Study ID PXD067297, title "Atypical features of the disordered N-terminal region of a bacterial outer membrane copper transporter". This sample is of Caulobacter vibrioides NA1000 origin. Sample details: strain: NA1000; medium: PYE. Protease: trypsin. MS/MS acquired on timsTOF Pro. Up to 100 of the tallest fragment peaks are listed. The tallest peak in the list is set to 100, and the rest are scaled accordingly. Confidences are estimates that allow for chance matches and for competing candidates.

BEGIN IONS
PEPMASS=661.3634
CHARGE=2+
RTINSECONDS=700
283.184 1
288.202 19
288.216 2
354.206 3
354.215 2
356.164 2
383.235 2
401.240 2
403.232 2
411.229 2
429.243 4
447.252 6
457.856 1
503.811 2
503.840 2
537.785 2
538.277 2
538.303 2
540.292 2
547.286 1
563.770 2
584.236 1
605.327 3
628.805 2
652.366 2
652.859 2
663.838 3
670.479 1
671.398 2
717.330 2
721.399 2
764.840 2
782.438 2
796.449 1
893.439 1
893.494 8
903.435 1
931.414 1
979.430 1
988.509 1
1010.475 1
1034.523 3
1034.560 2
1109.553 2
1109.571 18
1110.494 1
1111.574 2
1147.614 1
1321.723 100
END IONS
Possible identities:
- LVSEPQKHDIR (confidence 99%)
Mods: none | Chemical formula: C57H96N18O18 | Theoretical neutral mass: 1320.7150 Da | Bonds covered: 7 of 10 | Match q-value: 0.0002 | Source protein: DUF4139 domain-containing protein (CCNA_01089, A0A0H3C7A5) | Protein's organism: Caulobacter vibrioides | Order not fixed by the main ion series: L1-V2, S3-E4, Q6-K7
What each peak is: y2 = 288.202, int PQK = 354.215, y3 = 403.232, b4-H2O = 411.229, y7++ = 447.252, y4 = 540.292, precursor-H2O++ = 652.366, precursor-NH3++ = 652.859, b7 = 782.438, y6 = 796.449, y7 = 893.494, b9 = 1034.523, y9 = 1109.571, b10 = 1147.614, precursor = 1321.723